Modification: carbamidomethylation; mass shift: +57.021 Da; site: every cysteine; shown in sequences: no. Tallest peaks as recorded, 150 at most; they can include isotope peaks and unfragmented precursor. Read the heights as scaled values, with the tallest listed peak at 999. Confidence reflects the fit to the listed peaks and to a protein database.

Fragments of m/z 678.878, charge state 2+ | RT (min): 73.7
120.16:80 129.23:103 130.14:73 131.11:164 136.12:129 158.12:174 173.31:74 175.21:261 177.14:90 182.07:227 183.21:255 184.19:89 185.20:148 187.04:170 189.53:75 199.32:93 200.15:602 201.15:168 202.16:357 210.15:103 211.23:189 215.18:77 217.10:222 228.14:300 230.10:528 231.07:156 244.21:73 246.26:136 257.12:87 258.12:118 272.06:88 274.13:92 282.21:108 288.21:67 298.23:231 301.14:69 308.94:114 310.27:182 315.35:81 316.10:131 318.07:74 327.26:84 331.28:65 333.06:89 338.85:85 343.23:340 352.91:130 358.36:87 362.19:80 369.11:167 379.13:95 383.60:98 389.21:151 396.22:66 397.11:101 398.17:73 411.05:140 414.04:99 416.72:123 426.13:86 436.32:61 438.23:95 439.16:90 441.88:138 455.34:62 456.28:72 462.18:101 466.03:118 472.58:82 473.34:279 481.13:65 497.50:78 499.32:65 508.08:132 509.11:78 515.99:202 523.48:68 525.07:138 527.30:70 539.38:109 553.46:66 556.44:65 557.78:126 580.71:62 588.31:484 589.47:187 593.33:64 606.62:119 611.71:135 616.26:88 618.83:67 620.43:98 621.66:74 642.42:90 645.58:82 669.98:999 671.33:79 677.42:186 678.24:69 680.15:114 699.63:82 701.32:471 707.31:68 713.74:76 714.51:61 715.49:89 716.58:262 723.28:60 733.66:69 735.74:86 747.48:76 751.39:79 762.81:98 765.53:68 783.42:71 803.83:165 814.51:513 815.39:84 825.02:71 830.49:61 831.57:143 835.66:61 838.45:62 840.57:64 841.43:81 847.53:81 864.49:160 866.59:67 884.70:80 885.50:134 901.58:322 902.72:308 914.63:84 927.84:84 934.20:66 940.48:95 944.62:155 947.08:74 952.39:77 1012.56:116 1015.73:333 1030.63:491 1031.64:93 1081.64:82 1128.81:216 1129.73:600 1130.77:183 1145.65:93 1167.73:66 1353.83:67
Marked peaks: 175.21 y_1 +R; 288.21 y_2 +L; 473.34 y_4 +NA; 588.31 y_5 +D; 701.32 y_6 +I; 814.51 y_7 +L; 901.58 y_8 +S; 1030.63 y_9 +E; 515.99 y_9^2; 1129.73 y_10 +V; 228.14 b_2 +QV; 327.26 b_3 +V; 158.12 y_1-NH3; 455.34 y_4-H2O; 1012.56 y_9-H2O; 210.15 b_2-H2O; 211.23 b_2-NH3; 310.27 b_3-NH3; 438.23 b_4-H2O; 751.39 b_7-H2O; 866.59 b_8-H2O; 200.15 a_2; 669.98 p-H2O^2; 589.47 y_5 iso1; 815.39 y_7 iso1; 1031.64 y_9 iso1; 1130.77 y_10 iso1
Possible identities:
1) QVVESLIDNALR	99%
Formula: C58H101N17O20
Backbone bonds with an ion: 9 of 11
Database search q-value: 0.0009
Residues whose order the peaks leave open: Q1-V2, N9-A10

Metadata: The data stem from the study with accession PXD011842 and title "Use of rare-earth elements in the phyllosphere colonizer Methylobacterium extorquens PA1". Sample organism: Methylorubrum extorquens PA1. Sample conditions: strain: PA1; material: bacterial cells. Digestion was done with trypsin. Acquired on Orbitrap Fusion with HCD. Low-resolution MS/MS; allow 0.5 m/z on fragment masses.